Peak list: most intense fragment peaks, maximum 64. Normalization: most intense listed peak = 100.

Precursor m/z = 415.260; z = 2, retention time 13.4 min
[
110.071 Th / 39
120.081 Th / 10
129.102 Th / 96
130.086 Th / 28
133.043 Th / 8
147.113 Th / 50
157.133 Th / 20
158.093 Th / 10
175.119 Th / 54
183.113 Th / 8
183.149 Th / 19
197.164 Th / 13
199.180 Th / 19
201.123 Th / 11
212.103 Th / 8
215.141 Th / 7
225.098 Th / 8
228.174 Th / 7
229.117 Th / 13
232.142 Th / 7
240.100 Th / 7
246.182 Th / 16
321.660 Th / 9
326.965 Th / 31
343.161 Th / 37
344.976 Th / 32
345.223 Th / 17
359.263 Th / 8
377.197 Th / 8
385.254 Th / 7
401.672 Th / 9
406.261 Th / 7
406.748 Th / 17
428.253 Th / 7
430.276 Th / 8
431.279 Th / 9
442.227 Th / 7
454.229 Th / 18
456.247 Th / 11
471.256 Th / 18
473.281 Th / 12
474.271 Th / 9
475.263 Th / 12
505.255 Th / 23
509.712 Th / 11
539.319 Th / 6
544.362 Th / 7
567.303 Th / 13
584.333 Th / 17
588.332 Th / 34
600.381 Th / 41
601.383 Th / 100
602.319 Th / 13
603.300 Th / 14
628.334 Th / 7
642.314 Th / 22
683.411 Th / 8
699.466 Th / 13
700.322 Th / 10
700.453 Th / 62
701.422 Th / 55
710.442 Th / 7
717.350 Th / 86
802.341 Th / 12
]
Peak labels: {"y1 +K": 147.113, "y2 +V": 246.182, "y3 +L": 359.263, "y5 +ND": 588.332, "y6 +L": 701.422, "b4": 471.256, "b5 +L": 584.333, "b6 +V": 683.411, "y1-H2O": 129.102, "y1-NH3": 130.086, "b4-NH3": 454.229, "b5-NH3": 567.303, "precursor-H2O^2+": 406.261, "precursor-NH3^2+": 406.748, "int. LND": 343.161, "int. NDLV": 442.227, "int. LNDL": 456.247}
Leading candidate: KLNDLVK (prob. 90%); else KLNDIVK (prob. 5%)
Mass alone cannot separate the I and L versions.
Formula: C37H68N10O11
Theoretical neutral mass: 828.5069 Da
Bond coverage: 5 of 6
Measured neutral mass: 828.505 Da
Stretches of unproven order: N3-D4
Probably mixed in: LLDTC[Carbamidomethyl]HQAMR/3 at m/z 415.53, with y1 175.119, y3 377.197, y4 505.255, y5 642.314, y6 802.341

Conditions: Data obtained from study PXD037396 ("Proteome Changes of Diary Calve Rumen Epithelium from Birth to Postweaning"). The sample was sourced from Bos taurus. Sample details: strain: Holstein; material: rumen epithelium. The sample was digested using trypsin. For these measurements the instrument was Q Exactive HF and fragmentation was done by HCD.